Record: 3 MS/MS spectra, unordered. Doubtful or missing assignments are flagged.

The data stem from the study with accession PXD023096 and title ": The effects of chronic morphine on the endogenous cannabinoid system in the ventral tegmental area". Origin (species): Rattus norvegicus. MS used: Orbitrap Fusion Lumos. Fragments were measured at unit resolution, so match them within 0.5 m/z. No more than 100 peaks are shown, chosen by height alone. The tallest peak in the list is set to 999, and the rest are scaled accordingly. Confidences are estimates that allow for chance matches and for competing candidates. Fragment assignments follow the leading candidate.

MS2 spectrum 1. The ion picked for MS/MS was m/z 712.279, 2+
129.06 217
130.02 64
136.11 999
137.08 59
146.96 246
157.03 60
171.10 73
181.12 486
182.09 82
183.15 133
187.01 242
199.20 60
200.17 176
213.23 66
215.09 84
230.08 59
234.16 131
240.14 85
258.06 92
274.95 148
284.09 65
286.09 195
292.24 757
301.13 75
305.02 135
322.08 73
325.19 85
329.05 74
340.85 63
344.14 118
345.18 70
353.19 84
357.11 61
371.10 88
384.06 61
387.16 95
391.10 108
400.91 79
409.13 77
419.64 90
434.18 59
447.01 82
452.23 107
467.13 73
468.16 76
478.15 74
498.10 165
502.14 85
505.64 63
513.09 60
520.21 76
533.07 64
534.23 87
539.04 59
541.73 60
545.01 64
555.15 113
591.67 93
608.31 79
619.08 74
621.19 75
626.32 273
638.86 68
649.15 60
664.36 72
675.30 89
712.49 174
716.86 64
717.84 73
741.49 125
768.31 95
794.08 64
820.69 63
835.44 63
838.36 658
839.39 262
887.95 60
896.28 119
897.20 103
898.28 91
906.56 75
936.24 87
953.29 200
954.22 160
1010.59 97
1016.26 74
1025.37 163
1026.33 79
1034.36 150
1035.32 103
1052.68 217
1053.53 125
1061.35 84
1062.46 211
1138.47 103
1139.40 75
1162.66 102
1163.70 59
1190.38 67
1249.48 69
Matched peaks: 146.96 -> y1, 305.02 -> y3, 452.23 -> y4, 555.15 -> y5, 626.32 -> y6, 741.49 -> y7, 371.10 -> y7++, 838.36 -> y8, 419.64 -> y8++, 953.29 -> y9, 1052.68 -> y10, 129.06 -> y1-H2O, 200.17 -> y2-H2O, 434.18 -> y4-H2O, 608.31 -> y6-H2O, 1034.36 -> y10-H2O, 344.14 -> a2, 1249.48 -> a11, 839.39 -> y8 M+1, 1035.32 -> y10-H2O M+1, 1053.53 -> y10 M+1
Peptide call: Y[Phospho]QVDPDACFSAK [98%]
Residues whose order the peaks leave open: Y1-Q2, S10-A11

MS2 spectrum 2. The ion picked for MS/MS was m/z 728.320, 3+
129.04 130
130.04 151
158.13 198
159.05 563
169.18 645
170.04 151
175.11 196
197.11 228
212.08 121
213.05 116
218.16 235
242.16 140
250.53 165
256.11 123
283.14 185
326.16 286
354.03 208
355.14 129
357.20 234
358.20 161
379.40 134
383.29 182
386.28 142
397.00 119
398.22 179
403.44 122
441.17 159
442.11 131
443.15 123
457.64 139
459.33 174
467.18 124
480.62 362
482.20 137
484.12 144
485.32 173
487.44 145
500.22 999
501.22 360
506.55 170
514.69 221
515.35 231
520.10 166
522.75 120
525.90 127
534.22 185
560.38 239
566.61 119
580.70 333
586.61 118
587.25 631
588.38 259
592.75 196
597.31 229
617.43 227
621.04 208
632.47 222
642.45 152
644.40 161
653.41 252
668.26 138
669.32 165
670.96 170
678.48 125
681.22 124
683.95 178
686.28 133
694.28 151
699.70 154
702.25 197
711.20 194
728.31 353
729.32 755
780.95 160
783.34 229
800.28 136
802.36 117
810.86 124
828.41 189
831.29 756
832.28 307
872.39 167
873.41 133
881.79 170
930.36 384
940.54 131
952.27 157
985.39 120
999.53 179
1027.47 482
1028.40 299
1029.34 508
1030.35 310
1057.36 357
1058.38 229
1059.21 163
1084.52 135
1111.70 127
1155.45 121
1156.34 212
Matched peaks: none
Peptide call: no reliable match

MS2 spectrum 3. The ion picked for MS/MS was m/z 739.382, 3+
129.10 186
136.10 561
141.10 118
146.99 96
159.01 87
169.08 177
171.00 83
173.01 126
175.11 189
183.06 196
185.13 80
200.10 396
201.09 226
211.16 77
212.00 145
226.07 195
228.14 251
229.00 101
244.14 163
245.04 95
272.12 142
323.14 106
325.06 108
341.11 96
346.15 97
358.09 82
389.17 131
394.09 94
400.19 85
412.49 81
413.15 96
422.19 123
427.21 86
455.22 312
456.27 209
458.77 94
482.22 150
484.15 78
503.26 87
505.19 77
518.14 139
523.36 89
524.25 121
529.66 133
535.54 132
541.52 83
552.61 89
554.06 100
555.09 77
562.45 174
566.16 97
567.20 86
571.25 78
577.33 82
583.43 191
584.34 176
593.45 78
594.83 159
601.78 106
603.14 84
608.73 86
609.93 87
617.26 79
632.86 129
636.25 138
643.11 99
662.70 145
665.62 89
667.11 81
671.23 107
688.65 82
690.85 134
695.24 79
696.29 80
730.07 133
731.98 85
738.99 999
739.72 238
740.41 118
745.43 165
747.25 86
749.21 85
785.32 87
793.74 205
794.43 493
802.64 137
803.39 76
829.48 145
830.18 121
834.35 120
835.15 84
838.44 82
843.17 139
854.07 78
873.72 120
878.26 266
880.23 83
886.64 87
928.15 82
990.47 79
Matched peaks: 175.11 -> y1, 272.12 -> y2, 482.22 -> y4, 455.22 -> y11+++, 794.43 -> y13++, 843.17 -> y14++, 562.45 -> y14+++, 346.15 -> b3-H2O, 173.01 -> a2, 136.10 -> imm(Y)
Peptide call: VTYPAPPQVPPTRYS[Phospho]PIPR [90%]; VTYPAPPQVPPT[Phospho]RYSPIPR [5%]
The peaks do not settle the modification site.
Residues whose order the peaks leave open: V1-A5, P7-Q8, V9-S15, P16-I17